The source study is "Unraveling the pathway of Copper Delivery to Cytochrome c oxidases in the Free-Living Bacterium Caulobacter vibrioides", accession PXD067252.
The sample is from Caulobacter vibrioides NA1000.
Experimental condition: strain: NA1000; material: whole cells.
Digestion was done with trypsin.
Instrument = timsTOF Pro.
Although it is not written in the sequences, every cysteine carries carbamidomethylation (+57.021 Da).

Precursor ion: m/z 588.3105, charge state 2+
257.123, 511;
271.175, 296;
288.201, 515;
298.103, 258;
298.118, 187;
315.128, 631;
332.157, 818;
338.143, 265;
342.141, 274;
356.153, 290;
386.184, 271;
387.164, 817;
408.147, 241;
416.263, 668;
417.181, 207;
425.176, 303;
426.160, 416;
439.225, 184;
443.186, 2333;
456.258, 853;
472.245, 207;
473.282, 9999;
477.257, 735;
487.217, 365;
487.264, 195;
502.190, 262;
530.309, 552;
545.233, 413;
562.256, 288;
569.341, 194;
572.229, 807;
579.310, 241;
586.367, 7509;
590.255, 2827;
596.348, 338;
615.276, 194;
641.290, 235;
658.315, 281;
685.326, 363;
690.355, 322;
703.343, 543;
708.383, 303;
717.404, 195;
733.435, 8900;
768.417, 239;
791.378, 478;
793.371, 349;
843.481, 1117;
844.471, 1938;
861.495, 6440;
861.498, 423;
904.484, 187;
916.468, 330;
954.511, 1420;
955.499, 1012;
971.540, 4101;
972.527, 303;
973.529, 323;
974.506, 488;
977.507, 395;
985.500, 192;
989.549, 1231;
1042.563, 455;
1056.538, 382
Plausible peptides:
1) DAQQFIGQLR | 99%
Precursor error: -2.6 ppm
Share of listed intensity explained: 70%
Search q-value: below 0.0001
Source protein: Peptidase inhibitor, I78 family (CCNA_01765, A0A0H3CA92)
Residues: 57-66
Order taken from the database: D1-A2, L9-R10
What each peak is:
288.20 → y2
416.26 → y3
473.28 → y4
586.37 → y5
733.44 → y6
861.50 → y7
989.55 → y8
315.13 → b3
443.19 → b4
590.26 → b5
703.34 → b6
271.18 → y2-NH3
456.26 → y4-NH3
569.34 → y5-NH3
844.47 → y7-NH3
972.53 → y8-NH3
298.10 → b3-NH3
425.18 → b4-H2O
426.16 → b4-NH3
685.33 → b6-H2O
579.31 → precursor-H2O 2+
257.12 → internal QQ
973.53 → y8-NH3 isotope